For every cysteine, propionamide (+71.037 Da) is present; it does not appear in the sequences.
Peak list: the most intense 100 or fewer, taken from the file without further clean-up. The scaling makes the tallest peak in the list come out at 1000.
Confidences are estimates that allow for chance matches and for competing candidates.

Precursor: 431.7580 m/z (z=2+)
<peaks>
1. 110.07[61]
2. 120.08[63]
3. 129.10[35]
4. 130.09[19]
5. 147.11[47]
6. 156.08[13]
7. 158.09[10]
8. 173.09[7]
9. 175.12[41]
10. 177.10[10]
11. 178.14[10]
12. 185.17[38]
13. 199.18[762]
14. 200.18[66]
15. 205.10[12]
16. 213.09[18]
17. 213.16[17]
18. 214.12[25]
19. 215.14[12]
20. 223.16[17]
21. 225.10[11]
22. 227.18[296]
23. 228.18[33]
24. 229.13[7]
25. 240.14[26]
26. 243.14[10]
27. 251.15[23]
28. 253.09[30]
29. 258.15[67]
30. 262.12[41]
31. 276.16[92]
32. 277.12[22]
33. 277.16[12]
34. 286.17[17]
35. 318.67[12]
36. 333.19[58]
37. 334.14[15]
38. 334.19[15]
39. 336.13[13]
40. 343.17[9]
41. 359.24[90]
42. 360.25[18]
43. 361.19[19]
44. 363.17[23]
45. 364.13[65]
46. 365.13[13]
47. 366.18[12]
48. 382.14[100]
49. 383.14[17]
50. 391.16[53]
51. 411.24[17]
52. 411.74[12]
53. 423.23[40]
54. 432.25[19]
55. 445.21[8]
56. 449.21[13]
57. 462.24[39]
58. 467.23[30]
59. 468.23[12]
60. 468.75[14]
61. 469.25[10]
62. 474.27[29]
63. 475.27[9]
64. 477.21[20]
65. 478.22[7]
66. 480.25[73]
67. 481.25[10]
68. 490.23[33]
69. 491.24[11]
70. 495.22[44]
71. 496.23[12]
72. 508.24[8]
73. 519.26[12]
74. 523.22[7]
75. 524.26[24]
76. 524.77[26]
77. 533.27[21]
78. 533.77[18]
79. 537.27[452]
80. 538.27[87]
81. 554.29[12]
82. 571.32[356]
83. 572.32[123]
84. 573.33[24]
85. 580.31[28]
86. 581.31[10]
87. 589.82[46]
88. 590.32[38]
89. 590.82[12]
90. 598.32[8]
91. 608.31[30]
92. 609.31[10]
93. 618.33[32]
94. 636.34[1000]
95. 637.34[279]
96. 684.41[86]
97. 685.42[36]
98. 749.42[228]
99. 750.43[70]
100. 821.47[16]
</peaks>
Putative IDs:
  LLVGGFEK | very strong, 99%
PTMs: none | Chemical formula: C41H67N9O11 | Mass error: +6.3 ppm | Backbone bonds with an ion: 7 of 7 | Residues whose order the peaks leave open: none
Annotation: immonium F = 120.08; y1-H2O = 129.10; y1-NH3 = 130.09; y1 = 147.11; int(GF-CO) = 177.10; int(LV-CO) = 185.17; a2 = 199.18; a2 iso1 = 200.18; int(GF) = 205.10; int(LV) = 213.16; int(VGG) = 214.12; b2 = 227.18; b2 iso1 = 228.18; y2-H2O = 258.15; int(GGF) = 262.12; y2 = 276.16; int(FE) = 277.12; y6^2 = 318.67; int(VGGF) = 361.19; int(GGFE) = 391.16; y3 = 423.23; y4-H2O = 462.24; y4 = 480.25; y4 iso1 = 481.25; y5-H2O = 519.26; y5 = 537.27; y5 iso1 = 538.27; y6-H2O = 618.33; y6 = 636.34; y6 iso1 = 637.34; y7 = 749.42; y7 iso1 = 750.43
Further peaks fit a co-eluting peptide: IIEDHLPDLAR (3+, m/z 431.24): y1 = 175.12; y3 = 359.24; y4 = 474.27; y5 = 571.32; b5 = 608.31; y6 = 684.41; y7 = 821.47

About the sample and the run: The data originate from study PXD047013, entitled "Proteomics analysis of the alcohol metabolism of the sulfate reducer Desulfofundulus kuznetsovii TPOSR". Derived from Desulfofundulus sp. TPOSR. Experimental condition: strain: TPOSR (DSM 110707); genome: GCF_011393055.1; material: cells; treatment: lactate (20 mM) as electron donor; time: mid-exponential phase. Enzyme: trypsin. Fragmentation was carried out by HCD, with Orbitrap Exploris 480 as the instrument.